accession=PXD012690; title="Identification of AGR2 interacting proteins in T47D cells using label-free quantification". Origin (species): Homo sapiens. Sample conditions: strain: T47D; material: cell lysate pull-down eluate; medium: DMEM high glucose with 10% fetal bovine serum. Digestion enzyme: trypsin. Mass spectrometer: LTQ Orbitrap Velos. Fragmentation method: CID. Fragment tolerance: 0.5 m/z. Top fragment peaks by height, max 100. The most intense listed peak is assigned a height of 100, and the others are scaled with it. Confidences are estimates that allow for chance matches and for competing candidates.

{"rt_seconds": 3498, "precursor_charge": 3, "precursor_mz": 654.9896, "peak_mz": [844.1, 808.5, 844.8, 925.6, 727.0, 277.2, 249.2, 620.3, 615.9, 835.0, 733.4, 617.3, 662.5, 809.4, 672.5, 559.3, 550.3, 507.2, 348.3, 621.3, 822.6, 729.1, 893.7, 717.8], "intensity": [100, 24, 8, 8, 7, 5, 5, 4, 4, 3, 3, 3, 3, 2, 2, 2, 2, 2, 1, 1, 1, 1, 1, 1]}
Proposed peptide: LYAYEPADTALLLDNMK, carrying a sodium ion in place of a proton (+21.982 Da) at an undetermined site [probable, 90%]
Source protein: Anterior gradient protein 2 homolog (AGR2, O95994) | Protein positions: 149-165 | Organism: Homo sapiens
Identified fragments: 844.1: y15^2 | 808.5: y14^2 or b7 | 925.6: y16^2 | 727.0: y13^2 | 277.2: b2 | 249.2: a2 | 620.3: y5 | 615.9: b11^2 | 733.4: y6 | 662.5: y12^2 | 507.2: y4 | 621.3: y5 iso1